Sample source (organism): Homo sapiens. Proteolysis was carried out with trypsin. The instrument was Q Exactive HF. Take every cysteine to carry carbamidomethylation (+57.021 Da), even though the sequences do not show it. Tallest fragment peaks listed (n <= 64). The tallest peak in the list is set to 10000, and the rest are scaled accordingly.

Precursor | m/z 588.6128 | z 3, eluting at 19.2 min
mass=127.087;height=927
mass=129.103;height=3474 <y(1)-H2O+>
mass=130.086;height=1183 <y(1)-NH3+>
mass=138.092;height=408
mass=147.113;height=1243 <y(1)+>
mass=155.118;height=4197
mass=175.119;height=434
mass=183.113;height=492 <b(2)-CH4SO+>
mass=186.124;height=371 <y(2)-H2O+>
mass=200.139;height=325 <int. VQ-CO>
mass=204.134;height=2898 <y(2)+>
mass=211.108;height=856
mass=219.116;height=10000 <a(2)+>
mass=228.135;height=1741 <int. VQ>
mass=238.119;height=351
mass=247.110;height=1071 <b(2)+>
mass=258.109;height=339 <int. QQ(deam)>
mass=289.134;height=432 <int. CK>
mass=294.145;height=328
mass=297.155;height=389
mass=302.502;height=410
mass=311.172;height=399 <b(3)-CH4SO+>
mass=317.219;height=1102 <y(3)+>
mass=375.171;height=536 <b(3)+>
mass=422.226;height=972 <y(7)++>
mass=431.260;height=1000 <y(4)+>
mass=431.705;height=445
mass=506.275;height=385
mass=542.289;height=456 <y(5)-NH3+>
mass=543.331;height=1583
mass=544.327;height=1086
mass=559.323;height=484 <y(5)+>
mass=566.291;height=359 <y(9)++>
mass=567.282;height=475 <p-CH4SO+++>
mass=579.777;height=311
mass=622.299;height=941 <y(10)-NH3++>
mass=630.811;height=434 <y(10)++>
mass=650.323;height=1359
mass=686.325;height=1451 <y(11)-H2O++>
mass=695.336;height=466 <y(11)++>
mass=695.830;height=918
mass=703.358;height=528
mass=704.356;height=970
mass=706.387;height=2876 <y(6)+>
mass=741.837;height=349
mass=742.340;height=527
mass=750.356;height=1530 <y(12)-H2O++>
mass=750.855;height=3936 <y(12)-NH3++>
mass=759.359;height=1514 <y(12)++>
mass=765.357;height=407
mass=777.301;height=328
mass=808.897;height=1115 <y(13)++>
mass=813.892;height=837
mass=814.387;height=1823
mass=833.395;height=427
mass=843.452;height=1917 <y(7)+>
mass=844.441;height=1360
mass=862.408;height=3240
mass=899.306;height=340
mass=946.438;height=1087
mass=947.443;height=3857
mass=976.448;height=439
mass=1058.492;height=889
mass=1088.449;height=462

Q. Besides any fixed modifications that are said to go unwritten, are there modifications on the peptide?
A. Yes, it is modified: oxidation on M1 and deamidation on Q4.

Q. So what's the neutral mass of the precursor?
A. By the relation M = (m/z − 1.00728) × 3, M is 1762.817 Da.

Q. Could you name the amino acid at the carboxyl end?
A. Lysine, written K.

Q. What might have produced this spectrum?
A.
* M(ox)VQQ(deam)ECKHFQNLGK | very strong

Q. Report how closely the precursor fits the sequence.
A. With a calculated m/z of 588.6116, the error comes to +2.0 ppm.